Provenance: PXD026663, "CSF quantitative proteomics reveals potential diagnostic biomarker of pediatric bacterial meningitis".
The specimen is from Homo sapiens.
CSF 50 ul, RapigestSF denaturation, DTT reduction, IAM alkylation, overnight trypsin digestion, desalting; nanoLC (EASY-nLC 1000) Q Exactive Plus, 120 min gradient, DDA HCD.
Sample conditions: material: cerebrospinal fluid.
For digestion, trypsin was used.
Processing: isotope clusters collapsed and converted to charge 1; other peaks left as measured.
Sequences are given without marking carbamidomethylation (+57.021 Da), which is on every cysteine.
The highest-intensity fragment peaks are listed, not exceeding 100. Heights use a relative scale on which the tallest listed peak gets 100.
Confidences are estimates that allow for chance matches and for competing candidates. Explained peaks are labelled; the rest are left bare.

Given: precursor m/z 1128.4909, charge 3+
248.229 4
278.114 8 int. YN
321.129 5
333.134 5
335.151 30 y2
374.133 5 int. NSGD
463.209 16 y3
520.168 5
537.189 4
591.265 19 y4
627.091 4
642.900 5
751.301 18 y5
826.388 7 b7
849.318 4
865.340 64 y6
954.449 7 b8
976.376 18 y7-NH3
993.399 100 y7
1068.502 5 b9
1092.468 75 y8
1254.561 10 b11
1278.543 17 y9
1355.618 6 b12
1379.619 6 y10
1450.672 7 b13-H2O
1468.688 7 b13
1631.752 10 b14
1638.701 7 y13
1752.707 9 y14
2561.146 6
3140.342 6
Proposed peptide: LSSQCLHQNGETLYNSGDTWVQNCQQCR
Match probability: 0.99
Other candidates: none
PTMs: only the fixed ones
Chemical formula: C137H211N45O50S3
Intensity explained: 90%
Backbone bonds with an ion: 17 of 27
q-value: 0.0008
Organism: Homo sapiens
Order not shown by the fragments: L1-H7, G10-E11, S16-D18, C27-R28